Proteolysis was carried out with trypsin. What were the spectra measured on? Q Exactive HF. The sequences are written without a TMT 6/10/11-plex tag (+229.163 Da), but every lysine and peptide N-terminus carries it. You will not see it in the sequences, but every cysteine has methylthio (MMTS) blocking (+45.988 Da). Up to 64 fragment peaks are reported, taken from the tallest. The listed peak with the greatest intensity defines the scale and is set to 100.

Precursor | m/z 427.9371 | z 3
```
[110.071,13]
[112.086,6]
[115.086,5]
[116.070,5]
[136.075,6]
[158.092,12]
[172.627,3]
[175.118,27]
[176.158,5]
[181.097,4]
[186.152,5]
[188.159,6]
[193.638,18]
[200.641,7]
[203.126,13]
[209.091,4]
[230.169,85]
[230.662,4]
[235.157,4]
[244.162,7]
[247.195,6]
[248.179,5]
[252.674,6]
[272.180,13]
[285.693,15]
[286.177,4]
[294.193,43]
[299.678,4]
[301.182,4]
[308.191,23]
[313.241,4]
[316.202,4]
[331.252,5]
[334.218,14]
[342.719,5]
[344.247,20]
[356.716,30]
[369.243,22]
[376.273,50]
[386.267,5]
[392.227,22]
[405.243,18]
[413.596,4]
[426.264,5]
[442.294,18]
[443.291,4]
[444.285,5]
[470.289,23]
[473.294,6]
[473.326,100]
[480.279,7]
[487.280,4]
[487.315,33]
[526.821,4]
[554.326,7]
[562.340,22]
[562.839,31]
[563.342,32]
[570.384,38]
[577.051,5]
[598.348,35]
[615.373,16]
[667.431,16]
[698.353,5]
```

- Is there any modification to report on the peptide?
  No, none.

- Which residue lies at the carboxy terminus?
  Lysine, written K.

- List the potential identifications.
  * RTQPPPK	almost certain

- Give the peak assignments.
  376.273 y1, 473.326 y2, 570.384 y3, 285.693 y3(2+), 667.431 y4, 334.218 y4(2+), 386.267 b1, 193.638 b1(2+), 487.315 b2, 244.162 b2(2+), 615.373 b3, 308.191 b3(2+), 356.716 b4(2+), 405.243 b5(2+), 470.289 b2-17, 235.157 b2-18(2+), 598.348 b3-17, 299.678 b3-17(2+), 112.086 immonium R-17, 230.169 whole tag

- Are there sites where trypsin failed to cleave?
  The enzyme failed to cut after R1, giving a count of 1.

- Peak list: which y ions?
  y1, y2, y3 and y4.

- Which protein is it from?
  NADH dehydrogenase [ubiquinone] 1 alpha subcomplex subunit 7 (Ndufa7, Q9Z1P6, Mus musculus), residues 34 to 40 (not unique: other genes encoding it, 1).